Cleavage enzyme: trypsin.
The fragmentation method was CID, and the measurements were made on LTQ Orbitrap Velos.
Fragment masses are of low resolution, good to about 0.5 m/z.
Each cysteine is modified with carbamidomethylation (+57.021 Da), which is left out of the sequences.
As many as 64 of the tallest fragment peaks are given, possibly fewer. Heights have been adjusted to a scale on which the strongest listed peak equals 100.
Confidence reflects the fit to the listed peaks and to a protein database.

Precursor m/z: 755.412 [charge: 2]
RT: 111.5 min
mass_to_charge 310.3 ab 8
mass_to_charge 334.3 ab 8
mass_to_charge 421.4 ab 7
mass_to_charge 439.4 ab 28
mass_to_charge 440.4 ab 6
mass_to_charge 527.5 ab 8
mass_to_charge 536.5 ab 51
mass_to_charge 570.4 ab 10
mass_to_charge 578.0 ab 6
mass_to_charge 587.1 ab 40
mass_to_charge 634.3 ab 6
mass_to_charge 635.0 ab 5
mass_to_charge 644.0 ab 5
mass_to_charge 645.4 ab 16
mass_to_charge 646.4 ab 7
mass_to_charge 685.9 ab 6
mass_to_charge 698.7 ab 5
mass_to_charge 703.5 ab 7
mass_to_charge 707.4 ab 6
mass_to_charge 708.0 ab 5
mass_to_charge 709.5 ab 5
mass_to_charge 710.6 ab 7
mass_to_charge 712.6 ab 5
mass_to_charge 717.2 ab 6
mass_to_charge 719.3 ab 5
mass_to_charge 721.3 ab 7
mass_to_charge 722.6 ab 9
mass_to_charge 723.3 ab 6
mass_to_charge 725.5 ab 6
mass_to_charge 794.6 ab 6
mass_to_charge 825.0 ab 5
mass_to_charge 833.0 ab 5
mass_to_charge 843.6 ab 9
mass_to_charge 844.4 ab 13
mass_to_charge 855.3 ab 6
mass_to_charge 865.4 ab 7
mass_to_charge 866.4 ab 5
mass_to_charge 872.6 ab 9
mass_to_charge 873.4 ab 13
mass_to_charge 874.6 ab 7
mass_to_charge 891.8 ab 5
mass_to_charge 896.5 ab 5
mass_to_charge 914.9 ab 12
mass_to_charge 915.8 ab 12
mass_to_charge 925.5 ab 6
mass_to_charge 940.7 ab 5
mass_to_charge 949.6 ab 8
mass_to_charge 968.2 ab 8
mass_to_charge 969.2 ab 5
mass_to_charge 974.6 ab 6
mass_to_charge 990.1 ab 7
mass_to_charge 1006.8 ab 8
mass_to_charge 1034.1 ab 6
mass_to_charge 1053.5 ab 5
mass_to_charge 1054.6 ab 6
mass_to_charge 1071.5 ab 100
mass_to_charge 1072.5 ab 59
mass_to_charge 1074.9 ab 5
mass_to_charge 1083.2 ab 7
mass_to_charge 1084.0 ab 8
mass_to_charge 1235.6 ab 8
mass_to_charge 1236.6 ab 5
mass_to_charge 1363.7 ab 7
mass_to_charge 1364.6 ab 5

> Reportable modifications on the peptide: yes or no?
Yes; cyclisation to pyroglutamate on the N-terminus.

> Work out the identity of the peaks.
645.4 = y5 | 873.4 = y7 +EV | 974.6 = y8 +T | 1071.5 = y9 +P | 587.1 = y10++ +T | 439.4 = b4 | 865.4 = b8 | 1235.6 = b11 +EQL | 1363.7 = b12 +Q | 1053.5 = y9-H2O | 1054.6 = y9-NH3 | 527.5 = y9-H2O++ | 421.4 = b4-H2O | 310.3 = a3 | 536.5 = y9++ or b5 | 440.4 = b4 M+1 | 646.4 = y5 M+1 | 874.6 = y7 M+1 | 1072.5 = y9 M+1 | 1236.6 = b11 M+1 | 1364.6 = b12 M+1

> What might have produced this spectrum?
1) [-17.0265]-QILTPTEVEQLQK (99%)

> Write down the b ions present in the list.
b4, b8, b11 and b12.